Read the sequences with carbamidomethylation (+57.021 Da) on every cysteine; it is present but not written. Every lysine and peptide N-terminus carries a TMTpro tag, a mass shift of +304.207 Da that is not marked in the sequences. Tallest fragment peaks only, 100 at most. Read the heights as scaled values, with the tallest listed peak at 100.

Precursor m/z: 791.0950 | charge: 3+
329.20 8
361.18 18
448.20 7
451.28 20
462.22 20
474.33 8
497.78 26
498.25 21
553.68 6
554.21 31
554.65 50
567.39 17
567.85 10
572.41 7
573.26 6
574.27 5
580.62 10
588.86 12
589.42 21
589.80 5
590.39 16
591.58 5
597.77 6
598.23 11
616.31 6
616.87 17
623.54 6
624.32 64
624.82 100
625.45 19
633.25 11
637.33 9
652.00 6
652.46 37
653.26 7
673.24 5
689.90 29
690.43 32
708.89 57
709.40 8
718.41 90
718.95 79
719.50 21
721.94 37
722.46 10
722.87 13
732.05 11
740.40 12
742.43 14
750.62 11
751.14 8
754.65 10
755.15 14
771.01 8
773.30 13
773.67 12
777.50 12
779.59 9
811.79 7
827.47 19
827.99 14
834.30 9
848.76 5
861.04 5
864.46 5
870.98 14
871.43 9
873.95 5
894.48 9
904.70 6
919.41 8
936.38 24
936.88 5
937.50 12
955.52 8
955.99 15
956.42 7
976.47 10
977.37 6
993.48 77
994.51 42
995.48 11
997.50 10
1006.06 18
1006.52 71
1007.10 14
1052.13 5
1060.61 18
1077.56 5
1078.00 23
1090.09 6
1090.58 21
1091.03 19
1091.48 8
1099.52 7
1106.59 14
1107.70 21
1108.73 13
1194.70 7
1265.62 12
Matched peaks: 718.41 y5 or b11^2, 993.48 y8, 1006.52 b16^2, 652.46 a3, 554.21 y9^2, 936.38 y7, 589.42 y10^2, 1107.70 b7, 462.22 y3, 827.47 b13^2, 361.18 y2, 955.99 b15^2, 1106.59 y9, 1108.73 b7 isotope, 1265.62 b9, 633.25 b9^2 or y11^2, 976.47 y8-NH3 or b6-H2O, 919.41 y7-NH3, 709.40 b11-H2O^2, 1194.70 b8, 1090.09 b17-H2O^2
Proposed peptide: VFETNVISALGFAQQTWR
Probability: 0.99
Mods: only the fixed ones; Formula: C103[13C]7H168N26[15N]2O30; Theoretical neutral mass: 2370.2657 Da; Mass error: -1.1 ppm; Bond coverage: 8 of 17; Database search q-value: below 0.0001; Residues the ladder does not order: V1-I7, F12-A13, W17-R18

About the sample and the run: This sample is of Streptomyces formicae origin. Sample details: material: whole-cell biomass; medium: SFM agar; time: 5 days growth. Cleavage enzyme: trypsin. How were the spectra acquired? On Orbitrap Eclipse, using CID. Low-resolution MS/MS; allow 0.5 m/z on fragment masses.